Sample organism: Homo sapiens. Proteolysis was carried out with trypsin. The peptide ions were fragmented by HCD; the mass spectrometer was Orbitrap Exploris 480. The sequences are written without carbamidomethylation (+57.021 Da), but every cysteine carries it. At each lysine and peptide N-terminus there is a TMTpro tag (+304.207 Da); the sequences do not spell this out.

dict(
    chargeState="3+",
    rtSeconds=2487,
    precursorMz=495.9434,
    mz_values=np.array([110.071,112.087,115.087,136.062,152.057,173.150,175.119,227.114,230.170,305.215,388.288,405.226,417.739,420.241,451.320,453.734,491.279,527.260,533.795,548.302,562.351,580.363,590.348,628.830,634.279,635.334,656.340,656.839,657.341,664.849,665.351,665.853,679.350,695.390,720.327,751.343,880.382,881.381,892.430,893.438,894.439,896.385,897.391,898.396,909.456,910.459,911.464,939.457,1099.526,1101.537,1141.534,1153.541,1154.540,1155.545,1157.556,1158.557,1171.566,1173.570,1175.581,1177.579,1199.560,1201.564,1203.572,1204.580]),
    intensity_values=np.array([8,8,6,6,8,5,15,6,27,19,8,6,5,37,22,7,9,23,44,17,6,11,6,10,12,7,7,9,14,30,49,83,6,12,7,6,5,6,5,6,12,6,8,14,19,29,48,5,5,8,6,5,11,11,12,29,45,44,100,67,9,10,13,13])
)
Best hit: DAGSRDEK
Posterior probability: 99%
Chemical formula: C49[13C]14H106N14[15N]4O22
Share of listed intensity explained: 18%
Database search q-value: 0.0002
Protein's organism: Homo sapiens
Neutral mass: 1484.808 Da
Peak labels:
imm(R-NH3) 112.087
intact tag 305.215
y4-NH3++ 417.739
b1 420.241
y1 451.320
b6++ 453.734
b2 491.279
y7++ 533.795
b3 548.302
y2-H2O 562.351
y2 580.363
b4 635.334
y3 695.390